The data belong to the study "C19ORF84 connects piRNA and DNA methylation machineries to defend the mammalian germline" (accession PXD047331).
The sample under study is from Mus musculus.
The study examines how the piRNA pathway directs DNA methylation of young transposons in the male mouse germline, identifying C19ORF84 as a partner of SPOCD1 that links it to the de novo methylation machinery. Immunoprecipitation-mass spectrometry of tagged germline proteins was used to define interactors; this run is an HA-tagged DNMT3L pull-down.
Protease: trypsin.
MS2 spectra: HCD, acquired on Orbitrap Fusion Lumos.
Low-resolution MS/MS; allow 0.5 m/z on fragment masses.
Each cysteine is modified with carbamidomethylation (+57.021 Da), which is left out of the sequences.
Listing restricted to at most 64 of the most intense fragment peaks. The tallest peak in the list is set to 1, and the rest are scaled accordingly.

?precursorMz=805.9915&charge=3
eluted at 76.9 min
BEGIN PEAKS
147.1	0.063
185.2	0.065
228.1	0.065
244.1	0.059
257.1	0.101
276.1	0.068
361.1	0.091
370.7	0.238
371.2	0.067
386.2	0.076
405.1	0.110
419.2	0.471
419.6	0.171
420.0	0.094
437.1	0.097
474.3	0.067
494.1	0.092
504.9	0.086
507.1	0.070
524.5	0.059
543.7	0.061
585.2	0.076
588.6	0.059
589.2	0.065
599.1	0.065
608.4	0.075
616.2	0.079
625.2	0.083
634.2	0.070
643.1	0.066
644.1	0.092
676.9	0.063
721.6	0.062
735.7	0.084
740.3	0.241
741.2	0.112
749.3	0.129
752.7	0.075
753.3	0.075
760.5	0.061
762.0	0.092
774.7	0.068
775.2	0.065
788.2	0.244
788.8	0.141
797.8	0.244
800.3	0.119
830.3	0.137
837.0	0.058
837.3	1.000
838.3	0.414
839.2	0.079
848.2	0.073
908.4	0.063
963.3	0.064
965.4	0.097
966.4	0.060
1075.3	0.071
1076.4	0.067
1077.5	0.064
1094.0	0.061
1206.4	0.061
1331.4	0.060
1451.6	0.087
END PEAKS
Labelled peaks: y4 386.2, y6 +PC 643.1, y7 +P 740.3, y7^2 370.7, y8 +P 837.3, y8^2 419.2, y9 +Q 965.4, b5 504.9, b6 +E 634.2, b7 +D 749.3, b8 +V 848.2, b9 +D 963.3, b13 1451.6, y6-H2O 625.2, b6-H2O 616.2, b8-H2O or b15-H2O^2 830.3, precursor-H2O^3 800.3, y7 13C 741.2, y8 13C 838.3, y9 13C 966.4
Best candidate: GSACEEDVDECAQQPPPCGPGR - strong
Calculated monoisotopic mass: 2414.9526 Da
Intensity explained: 50%
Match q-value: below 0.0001
Order taken from the database: G1-E5, E10-Q13, P17-C18, G19-R22